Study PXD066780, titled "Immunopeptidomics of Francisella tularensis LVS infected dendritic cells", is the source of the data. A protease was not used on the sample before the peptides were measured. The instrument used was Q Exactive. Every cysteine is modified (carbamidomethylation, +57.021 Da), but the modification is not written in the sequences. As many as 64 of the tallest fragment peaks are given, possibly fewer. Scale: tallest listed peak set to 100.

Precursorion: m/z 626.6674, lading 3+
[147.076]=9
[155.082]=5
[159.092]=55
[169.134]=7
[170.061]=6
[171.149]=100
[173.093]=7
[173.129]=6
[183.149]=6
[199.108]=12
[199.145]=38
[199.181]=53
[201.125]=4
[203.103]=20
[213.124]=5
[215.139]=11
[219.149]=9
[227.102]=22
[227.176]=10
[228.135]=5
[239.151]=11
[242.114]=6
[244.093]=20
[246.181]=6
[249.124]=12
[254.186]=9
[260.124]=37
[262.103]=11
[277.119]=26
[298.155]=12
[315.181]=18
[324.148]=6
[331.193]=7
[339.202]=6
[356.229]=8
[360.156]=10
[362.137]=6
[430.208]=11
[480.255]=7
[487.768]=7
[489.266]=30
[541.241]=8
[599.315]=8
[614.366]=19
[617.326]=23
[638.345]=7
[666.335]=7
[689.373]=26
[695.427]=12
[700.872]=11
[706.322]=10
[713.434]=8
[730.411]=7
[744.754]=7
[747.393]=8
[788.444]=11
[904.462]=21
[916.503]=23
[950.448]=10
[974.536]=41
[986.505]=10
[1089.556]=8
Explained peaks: y2 262.103, y4 489.266, y5 617.326, y6 730.411, y8 974.536, y8(2+) 487.768, y9 1089.556, b2 199.145, b7 904.462, y2-H2O 244.093, y5-H2O 599.315, a2 171.149, int. QKV 356.229, int. DPF 360.156, int. WKD 430.208, int. PFIQK 614.366, int. PFIQKV 713.434, imm(W) 159.092
Best match: VVFEWKDPFIQKVQD
Confidence: 99%
Mods: none | Molecular formula: C90H132N20O24 | Calculated monoisotopic mass: 1876.9723 Da | Precursor error: +4.3 ppm | Explained intensity: 45% | Backbone bonds with an ion: 7 of 14 | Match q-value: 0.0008 | From protein: Proton-activated chloride channel (Pacc1, Q9D771) | Species: Mus musculus | Measured neutral mass: 1876.980 Da | Order not fixed by the main ion series: F3-K6, P8-F9, K12-V13, Q14-D15